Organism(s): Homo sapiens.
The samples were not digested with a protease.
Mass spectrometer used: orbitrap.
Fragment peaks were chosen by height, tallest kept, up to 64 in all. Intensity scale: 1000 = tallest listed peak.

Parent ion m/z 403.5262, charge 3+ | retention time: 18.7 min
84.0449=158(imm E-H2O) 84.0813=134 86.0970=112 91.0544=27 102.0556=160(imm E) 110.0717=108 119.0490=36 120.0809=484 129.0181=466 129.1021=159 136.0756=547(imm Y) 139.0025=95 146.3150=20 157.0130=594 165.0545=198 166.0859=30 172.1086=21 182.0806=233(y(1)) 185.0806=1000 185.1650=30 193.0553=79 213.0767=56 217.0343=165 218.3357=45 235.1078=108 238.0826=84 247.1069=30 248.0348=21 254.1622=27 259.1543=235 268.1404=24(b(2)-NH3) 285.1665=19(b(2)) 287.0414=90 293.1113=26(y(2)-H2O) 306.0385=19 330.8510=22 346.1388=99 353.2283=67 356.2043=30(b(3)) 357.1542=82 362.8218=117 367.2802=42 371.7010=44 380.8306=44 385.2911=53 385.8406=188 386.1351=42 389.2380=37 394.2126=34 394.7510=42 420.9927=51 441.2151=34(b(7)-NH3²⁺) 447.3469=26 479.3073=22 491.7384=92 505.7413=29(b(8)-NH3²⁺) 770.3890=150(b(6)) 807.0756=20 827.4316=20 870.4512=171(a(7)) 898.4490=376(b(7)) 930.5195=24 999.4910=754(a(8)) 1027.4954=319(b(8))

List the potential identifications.
RQAEREQEY
Estimated probability: 98%

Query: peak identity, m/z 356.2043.
m/z 356.2043, ion b(3), the first 3 residues (RQA), charge 1+.

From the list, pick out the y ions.
y1.